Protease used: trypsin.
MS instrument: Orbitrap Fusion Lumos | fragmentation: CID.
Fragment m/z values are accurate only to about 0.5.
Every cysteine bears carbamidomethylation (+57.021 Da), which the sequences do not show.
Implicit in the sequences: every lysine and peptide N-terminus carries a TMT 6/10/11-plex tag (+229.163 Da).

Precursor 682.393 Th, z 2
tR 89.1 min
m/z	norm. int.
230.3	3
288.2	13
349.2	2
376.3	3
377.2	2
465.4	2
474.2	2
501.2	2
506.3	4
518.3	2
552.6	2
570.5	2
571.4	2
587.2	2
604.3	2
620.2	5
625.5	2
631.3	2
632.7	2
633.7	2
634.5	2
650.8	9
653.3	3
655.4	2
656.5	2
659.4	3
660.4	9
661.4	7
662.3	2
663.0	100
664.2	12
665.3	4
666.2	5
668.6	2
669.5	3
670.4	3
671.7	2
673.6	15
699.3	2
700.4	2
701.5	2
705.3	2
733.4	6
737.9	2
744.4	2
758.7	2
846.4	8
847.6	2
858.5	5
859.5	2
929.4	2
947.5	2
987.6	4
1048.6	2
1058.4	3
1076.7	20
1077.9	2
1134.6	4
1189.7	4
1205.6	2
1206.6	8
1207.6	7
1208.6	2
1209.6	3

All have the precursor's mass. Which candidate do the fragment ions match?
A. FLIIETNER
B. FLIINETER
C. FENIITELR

Select C (FENIITELR).

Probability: 99%
Identified fragments: y2+ (288.2) | b1+ (377.2) | b2+ (506.3) | b3+ (620.2) | y5+ (631.3) | precursor-H2O++ (673.6) | b4+ (733.4) | b5+ (846.4) | b5+ isotope (847.6) | y7+ (858.5) | y7+ isotope (859.5) | b6+ (947.5) | y8+ (987.6) | b7+ (1076.7) | b8+ (1189.7)